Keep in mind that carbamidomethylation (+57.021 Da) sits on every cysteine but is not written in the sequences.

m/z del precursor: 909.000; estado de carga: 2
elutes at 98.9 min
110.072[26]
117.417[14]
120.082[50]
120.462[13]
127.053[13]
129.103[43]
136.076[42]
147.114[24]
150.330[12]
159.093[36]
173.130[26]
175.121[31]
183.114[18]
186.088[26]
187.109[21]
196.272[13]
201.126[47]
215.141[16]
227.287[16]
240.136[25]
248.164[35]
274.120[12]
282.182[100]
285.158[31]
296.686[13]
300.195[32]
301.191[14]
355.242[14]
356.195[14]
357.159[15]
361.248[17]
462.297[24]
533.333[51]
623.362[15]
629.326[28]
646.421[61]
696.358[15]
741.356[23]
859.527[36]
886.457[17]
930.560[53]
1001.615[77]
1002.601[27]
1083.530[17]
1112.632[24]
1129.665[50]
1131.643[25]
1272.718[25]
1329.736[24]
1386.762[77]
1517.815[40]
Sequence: ISVMGGE[Methyl]QAANVLATITK (0.90)
Mods: methylation on E7
Chemical formula: C78H137N21O26S
Explained intensity: 65%
Bond coverage: 15 of 17
Organism: Homo sapiens
Stretches of unproven order: I1-S2, N11-V12
Identified fragments:
y1 +K: 147.114
y2 +T: 248.164
y3 +I: 361.248
y4 +T: 462.297
y5 +A: 533.333
y6 +L: 646.421
y8 +NV: 859.527
y9 +A: 930.560
y10 +A: 1001.615
y11 +Q: 1129.665
y12 +E[Methyl]: 1272.718
y13 +G: 1329.736
y14 +G: 1386.762
y15 +M: 1517.815
b2 +IS: 201.126
b3 +V: 300.195
y1-H2O: 129.103
y11-NH3: 1112.632
b2-H2O: 183.114
b3-H2O: 282.182
a2: 173.130
int(AN): 186.088
int(SV): 187.109
int(TI): 215.141
int(ANV): 285.158
int(AANV): 356.195

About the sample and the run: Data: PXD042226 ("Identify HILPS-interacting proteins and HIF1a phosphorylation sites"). Source species: Homo sapiens. Recorded for this sample: material: RNA pull-down eluate; treatment: bait: biotinylated sense HILPS RNA. Cleavage enzyme: trypsin. Fragment spectra were generated by HCD and measured on Q Exactive.